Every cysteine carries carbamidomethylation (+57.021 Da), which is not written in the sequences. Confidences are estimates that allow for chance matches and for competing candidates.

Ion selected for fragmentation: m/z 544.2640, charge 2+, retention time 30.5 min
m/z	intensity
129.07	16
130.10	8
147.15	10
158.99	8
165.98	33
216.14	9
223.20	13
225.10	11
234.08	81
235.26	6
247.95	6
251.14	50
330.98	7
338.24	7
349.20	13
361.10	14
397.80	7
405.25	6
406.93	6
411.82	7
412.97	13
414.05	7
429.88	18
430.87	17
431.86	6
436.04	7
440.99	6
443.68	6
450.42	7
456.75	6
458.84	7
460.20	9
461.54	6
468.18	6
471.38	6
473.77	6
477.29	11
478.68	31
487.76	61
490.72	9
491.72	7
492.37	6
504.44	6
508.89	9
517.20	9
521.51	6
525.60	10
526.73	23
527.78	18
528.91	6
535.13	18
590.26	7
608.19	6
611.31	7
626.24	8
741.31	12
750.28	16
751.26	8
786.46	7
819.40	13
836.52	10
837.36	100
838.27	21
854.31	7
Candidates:
- IHSCLQDSK [confident, 99%]
PTMs: only the fixed ones; Precursor error: +0.6 ppm; Share of listed intensity explained: 56%; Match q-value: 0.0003; Species: Solanum lycopersicum; Observed mass: 1086.513 Da; Order taken from the database: none
Annotation: y1-H2O at 129.07, y1 at 147.15, y2-H2O at 216.14, a2 at 223.20, y2 at 234.08, b2 at 251.14, b3 at 338.24, y3 at 349.20, y4-NH3 at 460.20, y4 at 477.29, y8-H2O^2 at 478.68, y8^2 at 487.76, prec-H2O^2 at 535.13, y5 at 590.26, b5 at 611.31, y6 at 750.28, y6 13C at 751.26, y7-H2O at 819.40, y7 at 837.36, y7 13C at 838.27, b7 at 854.31

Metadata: The sample analysed here came from Solanum lycopersicum. The sample: strain: Micro-Tom; material: fruit plastoglobules. Proteins were subjected to digestion with trypsin. The data come from Orbitrap Exploris 480. MS2 resolution: low (0.5 m/z tolerance).